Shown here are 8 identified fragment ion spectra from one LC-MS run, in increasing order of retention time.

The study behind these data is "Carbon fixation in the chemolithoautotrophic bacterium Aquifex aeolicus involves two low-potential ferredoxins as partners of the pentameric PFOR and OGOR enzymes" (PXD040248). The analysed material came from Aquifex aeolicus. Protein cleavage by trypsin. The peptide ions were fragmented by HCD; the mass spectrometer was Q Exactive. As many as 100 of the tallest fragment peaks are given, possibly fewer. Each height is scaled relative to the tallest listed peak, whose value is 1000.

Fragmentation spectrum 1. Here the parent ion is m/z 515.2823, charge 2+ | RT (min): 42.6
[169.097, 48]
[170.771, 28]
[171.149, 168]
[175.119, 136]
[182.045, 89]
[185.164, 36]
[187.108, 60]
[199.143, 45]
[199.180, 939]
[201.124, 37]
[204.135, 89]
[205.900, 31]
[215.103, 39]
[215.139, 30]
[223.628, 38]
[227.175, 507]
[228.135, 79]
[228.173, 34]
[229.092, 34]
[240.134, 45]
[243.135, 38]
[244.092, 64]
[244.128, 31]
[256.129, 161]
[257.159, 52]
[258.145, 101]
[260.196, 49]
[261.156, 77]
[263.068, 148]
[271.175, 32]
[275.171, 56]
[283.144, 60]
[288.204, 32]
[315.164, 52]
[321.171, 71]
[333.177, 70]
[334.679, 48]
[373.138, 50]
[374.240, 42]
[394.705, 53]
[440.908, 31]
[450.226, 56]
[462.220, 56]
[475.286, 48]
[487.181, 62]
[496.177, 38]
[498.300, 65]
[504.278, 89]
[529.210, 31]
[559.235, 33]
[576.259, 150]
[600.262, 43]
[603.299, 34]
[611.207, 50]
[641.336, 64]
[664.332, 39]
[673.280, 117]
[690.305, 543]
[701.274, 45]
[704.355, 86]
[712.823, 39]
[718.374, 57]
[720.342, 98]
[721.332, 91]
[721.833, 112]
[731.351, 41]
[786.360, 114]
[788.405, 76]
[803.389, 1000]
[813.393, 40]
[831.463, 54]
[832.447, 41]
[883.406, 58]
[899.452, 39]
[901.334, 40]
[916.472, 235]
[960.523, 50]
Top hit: LLINNEEGK (confidence 0.99)
Ions assigned: 187.108 (y2-NH3), 199.180 (a2), 204.135 (y2), 227.175 (b2), 228.135 (internal-IN), 229.092 (internal-NN), 244.092 (internal-NE), 315.164 (y3-H2O), 333.177 (y3), 373.138 (internal-NEE), 450.226 (y8-NH3^2), 462.220 (y4), 487.181 (internal-NNEE), 559.235 (y5-NH3), 576.259 (y5), 673.280 (y6-NH3), 690.305 (y6), 786.360 (y7-NH3), 803.389 (y7), 899.452 (y8-NH3), 916.472 (y8)

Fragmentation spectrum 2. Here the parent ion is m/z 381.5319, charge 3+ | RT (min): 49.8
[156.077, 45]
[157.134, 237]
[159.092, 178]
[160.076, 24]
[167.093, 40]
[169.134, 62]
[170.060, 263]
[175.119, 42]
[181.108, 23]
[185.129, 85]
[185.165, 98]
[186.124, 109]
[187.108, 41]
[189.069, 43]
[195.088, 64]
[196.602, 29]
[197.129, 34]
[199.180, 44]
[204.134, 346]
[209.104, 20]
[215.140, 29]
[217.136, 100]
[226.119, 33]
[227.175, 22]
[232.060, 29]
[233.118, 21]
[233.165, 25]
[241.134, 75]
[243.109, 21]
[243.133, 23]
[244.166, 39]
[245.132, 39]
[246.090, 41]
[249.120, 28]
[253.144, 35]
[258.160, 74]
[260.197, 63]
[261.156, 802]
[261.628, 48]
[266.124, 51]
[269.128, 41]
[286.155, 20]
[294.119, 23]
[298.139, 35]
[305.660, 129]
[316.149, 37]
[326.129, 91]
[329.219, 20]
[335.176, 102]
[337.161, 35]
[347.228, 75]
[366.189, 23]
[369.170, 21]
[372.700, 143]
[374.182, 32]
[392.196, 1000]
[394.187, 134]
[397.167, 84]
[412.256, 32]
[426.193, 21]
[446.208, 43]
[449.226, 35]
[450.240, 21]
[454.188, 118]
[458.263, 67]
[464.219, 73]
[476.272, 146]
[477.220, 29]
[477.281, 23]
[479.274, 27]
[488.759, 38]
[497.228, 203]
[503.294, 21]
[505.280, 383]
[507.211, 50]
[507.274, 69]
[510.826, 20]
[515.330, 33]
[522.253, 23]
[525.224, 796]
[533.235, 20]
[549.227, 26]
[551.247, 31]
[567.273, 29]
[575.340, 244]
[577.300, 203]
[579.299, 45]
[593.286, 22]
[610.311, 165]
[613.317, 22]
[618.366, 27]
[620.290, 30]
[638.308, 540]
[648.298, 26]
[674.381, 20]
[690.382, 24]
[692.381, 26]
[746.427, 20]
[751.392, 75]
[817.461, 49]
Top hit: MGHAGAIIMGGK (confidence 0.99)
Ions assigned: 157.134 (internal-AI-CO), 167.093 (internal-GH-CO), 181.108 (internal-HA-CO), 185.129 (internal-AI), 186.124 (y2-H2O), 187.108 (y2-NH3), 189.069 (b2), 195.088 (internal-GH), 196.602 (y4^2), 199.180 (internal-II-CO), 204.134 (y2), 209.104 (internal-HA), 217.136 (internal-IM-CO), 227.175 (internal-II), 245.132 (internal-IM), 246.090 (internal-MGG), 253.144 (y5^2), 261.156 (y3), 266.124 (internal-GHA), 326.129 (b3), 337.161 (internal-HAGA), 369.170 (a4), 392.196 (y4), 397.167 (b4), 426.193 (a5), 454.188 (b5), 497.228 (a6), 505.280 (y5), 507.211 (b6-H2O), 525.224 (b6), 610.311 (a7), 618.366 (y6), 638.308 (b7), 746.427 (y8), 751.392 (b8), 817.461 (y9)

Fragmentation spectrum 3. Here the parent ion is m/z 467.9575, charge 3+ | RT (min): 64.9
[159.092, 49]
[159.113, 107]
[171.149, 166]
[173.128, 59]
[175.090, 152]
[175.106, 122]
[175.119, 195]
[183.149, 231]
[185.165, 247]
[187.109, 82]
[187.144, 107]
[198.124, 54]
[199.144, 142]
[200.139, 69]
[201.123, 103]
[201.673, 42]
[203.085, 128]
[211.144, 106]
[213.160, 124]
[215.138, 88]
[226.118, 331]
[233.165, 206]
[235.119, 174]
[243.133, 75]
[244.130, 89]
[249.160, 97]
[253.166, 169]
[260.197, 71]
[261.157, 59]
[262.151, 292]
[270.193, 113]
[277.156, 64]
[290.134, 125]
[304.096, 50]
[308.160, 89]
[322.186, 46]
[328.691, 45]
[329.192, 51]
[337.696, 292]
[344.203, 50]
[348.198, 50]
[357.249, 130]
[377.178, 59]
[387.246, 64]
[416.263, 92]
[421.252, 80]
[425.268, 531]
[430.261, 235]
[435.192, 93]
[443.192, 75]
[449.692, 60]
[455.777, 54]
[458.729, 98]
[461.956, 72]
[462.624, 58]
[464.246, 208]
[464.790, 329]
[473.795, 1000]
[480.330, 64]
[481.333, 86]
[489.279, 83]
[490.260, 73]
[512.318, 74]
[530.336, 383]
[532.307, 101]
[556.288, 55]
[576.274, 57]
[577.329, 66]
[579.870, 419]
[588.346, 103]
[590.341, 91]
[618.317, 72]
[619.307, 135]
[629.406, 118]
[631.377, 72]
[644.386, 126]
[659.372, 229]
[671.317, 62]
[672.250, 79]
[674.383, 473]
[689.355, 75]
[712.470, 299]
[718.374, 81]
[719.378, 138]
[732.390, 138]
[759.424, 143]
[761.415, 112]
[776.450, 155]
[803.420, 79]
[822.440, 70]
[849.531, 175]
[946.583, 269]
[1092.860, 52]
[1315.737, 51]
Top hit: GSVVLPHGLGKPIK (confidence 0.99)
Ions assigned: 226.118 (b3-H2O), 244.130 (b3), 260.197 (y2), 357.249 (y3), 425.268 (y8^2), 461.956 (parent-H2O^3), 473.795 (y9^2), 530.336 (y10^2), 579.870 (y11^2), 590.341 (internal-PHGLGK), 629.406 (y12^2), 712.470 (y7), 849.531 (y8), 946.583 (y9)

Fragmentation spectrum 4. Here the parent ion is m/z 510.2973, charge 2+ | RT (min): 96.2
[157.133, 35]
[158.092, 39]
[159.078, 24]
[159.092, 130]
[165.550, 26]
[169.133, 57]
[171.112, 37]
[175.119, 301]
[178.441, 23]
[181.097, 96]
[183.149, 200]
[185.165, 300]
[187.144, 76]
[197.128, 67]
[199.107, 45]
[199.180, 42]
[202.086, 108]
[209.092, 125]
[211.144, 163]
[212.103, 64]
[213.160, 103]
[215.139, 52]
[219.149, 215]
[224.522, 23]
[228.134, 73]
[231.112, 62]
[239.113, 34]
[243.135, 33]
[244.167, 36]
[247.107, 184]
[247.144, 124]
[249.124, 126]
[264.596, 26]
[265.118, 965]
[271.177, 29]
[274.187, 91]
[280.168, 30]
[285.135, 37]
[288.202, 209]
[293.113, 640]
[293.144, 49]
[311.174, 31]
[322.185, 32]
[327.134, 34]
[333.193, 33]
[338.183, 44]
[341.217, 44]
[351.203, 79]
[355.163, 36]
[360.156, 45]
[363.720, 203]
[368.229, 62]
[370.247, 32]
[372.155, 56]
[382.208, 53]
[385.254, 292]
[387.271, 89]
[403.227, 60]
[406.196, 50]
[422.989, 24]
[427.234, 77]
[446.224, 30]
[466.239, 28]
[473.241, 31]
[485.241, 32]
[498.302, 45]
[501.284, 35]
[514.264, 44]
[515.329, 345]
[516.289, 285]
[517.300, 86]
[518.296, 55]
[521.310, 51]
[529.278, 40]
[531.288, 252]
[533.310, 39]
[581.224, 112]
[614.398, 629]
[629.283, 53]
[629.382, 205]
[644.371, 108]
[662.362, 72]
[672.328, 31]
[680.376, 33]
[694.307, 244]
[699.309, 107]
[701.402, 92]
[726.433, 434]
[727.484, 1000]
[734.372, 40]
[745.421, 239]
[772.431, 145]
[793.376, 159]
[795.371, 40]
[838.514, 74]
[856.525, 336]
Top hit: YEIVQLVR (confidence 0.99)
Ions assigned: 158.092 (y1-NH3), 175.119 (y1), 265.118 (a2), 274.187 (y2), 293.113 (b2), 341.217 (internal-IVQ), 370.247 (y3-NH3), 387.271 (y3), 406.196 (b3), 498.302 (y4-NH3), 515.329 (y4), 614.398 (y5), 727.484 (y6), 838.514 (y7-H2O), 856.525 (y7)
Another precursor seems to contribute: EFTIQDLR, 2+, precursor 511.27. Ions: 288.202 (y2), 403.227 (y3), 531.288 (y4), 644.371 (y5), 745.421 (y6)

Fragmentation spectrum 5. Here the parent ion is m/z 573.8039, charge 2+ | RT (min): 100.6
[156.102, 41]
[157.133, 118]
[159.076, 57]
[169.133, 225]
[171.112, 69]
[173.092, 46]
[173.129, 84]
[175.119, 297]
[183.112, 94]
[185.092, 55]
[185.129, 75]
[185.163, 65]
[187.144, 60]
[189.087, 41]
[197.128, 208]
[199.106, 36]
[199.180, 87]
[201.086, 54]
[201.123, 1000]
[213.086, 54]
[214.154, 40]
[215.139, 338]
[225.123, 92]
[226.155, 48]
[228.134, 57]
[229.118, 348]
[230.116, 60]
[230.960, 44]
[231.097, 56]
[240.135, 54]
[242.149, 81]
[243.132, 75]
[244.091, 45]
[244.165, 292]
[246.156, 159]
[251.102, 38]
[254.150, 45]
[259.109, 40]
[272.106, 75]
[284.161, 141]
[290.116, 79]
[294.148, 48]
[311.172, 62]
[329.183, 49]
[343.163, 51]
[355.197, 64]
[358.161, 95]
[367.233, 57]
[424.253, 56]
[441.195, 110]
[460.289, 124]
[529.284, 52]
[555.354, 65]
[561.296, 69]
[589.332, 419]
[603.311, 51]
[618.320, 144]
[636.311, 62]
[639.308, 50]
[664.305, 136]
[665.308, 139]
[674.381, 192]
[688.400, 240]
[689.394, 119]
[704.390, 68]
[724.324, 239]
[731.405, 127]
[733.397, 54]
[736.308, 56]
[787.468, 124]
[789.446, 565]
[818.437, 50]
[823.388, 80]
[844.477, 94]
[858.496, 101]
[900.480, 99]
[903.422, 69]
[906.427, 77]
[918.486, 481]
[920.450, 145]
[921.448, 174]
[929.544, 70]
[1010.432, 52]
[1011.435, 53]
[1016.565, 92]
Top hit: DLETVETALR (confidence 0.99)
Ions assigned: 175.119 (y1), 201.123 (a2), 229.118 (b2), 358.161 (b3), 441.195 (b4-H2O), 460.289 (y4), 589.332 (y5), 688.400 (y6), 789.446 (y7), 900.480 (y8-H2O), 918.486 (y8)

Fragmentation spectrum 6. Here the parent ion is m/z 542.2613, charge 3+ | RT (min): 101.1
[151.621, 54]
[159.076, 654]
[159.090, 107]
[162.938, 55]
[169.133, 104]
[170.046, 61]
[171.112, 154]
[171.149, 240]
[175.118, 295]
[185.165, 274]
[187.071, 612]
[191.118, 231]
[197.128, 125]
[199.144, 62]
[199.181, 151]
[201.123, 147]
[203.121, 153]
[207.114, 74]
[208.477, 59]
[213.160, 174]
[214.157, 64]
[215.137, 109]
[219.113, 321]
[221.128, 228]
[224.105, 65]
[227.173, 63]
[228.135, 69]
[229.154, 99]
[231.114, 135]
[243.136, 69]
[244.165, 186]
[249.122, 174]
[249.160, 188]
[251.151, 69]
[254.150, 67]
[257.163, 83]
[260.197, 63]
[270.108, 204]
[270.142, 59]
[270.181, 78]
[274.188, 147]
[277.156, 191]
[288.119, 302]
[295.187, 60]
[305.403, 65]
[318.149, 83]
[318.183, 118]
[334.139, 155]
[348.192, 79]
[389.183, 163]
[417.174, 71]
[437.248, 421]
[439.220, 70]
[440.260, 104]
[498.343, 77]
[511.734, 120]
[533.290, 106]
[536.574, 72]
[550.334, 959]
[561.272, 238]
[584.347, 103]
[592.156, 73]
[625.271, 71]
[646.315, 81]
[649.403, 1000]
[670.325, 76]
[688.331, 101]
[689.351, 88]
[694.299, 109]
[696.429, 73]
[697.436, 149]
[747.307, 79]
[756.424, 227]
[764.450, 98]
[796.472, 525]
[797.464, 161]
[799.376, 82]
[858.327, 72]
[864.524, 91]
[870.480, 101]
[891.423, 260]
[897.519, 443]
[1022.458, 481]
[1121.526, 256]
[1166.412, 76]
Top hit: GEFAVVMSDHIYEK (confidence 0.99)
Ions assigned: 159.076 (a2), 187.071 (b2), 270.181 (internal-AVV), 318.149 (internal-VMS), 318.183 (internal-FAV), 334.139 (b3), 439.220 (y3), 511.734 (y8^2), 561.272 (y9^2), 646.315 (y11^2), 689.351 (y5), 891.423 (y7), 1022.458 (y8), 1121.526 (y9)
Another precursor seems to contribute: GETFVLYVR, 2+, precursor 542.30. Ions: 175.118 (y1), 274.188 (y2), 288.119 (b3), 437.248 (y3), 550.334 (y4), 649.403 (y5), 796.472 (y6), 897.519 (y7)

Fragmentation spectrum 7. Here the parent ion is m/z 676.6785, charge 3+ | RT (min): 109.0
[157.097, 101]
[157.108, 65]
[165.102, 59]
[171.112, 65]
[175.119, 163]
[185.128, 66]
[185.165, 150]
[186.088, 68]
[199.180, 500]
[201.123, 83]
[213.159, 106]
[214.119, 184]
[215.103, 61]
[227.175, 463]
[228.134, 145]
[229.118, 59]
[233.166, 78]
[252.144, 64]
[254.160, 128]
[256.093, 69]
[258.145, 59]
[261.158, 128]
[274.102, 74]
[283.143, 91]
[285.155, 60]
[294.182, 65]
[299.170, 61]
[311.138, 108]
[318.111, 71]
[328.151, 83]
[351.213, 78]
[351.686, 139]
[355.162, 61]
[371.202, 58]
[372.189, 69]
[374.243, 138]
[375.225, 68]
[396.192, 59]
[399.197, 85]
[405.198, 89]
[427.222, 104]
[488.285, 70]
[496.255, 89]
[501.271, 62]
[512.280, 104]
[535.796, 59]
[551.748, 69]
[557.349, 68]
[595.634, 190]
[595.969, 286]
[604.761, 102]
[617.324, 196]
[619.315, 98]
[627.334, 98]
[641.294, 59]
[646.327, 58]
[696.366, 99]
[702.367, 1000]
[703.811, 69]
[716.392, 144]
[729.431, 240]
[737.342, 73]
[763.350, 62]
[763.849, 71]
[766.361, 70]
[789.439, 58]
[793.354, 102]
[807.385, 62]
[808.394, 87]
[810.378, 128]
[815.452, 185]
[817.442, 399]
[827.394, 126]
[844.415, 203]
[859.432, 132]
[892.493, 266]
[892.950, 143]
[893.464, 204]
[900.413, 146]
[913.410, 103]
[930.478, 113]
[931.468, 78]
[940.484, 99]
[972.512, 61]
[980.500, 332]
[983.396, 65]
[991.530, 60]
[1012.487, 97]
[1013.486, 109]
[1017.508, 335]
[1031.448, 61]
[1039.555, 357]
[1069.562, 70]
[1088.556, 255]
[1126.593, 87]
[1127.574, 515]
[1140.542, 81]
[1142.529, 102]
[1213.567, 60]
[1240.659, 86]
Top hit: VNANIGNSGLASDIPTEVEK (confidence 0.99)
Ions assigned: 214.119 (b2), 256.093 (internal-ASD-H2O), 258.145 (y2-H2O), 274.102 (internal-ASD), 285.155 (b3), 299.170 (internal-ANI), 328.151 (internal-PTE), 351.686 (y6^2), 371.202 (a4), 372.189 (internal-IGNS), 375.225 (y3), 399.197 (b4), 512.280 (b5), 702.367 (y6), 810.378 (b9-NH3), 815.452 (y7), 827.394 (b9), 930.478 (y8), 940.484 (b10), 1017.508 (y9), 1088.556 (y10), 1213.567 (b13), 1240.659 (y12-H2O)
Another precursor seems to contribute: ILFYTVEVQNK, 2+, precursor 677.37. Ions: 227.175 (b2), 261.158 (y2), 374.243 (b3), 488.285 (y4), 617.324 (y5), 716.392 (y6), 817.442 (y7), 980.500 (y8), 1127.574 (y9)

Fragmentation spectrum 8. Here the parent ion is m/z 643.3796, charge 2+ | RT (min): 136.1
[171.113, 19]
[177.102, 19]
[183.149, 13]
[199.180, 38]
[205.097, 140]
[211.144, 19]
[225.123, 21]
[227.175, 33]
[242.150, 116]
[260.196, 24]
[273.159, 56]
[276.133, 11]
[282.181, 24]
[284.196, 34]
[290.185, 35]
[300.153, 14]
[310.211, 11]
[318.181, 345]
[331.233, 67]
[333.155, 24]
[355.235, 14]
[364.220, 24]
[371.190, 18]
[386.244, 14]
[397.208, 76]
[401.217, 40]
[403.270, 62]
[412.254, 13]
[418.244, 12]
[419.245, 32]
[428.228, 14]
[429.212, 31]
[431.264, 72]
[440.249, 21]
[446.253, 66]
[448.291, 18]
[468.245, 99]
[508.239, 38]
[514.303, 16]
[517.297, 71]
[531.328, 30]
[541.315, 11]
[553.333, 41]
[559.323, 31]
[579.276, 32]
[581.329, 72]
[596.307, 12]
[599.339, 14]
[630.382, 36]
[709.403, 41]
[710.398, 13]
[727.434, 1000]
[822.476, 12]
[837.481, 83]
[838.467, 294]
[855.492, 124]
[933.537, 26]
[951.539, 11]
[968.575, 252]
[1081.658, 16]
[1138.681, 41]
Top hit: FGILQPLADALK (confidence 0.99)
Ions assigned: 171.113 (internal-GI), 177.102 (a2), 183.149 (internal-PL-CO), 199.180 (internal-IL-CO), 205.097 (b2), 211.144 (internal-PL), 227.175 (internal-IL), 242.150 (internal-LQ), 260.196 (y2), 282.181 (internal-PLA), 284.196 (internal-GIL), 290.185 (a3), 300.153 (internal-LAD), 318.181 (b3), 331.233 (y3), 355.235 (internal-ILQ), 364.220 (y7^2), 371.190 (internal-LADA), 397.208 (internal-PLAD), 403.270 (a4), 412.254 (internal-GILQ), 419.245 (y8-H2O^2), 431.264 (b4), 468.245 (internal-PLADA), 517.297 (y5), 531.328 (a5), 541.315 (b5-H2O), 559.323 (b5), 581.329 (internal-PLADAL), 630.382 (y6), 727.434 (y7), 837.481 (y8-H2O), 838.467 (y8-NH3), 855.492 (y8), 968.575 (y9), 1081.658 (y10), 1138.681 (y11)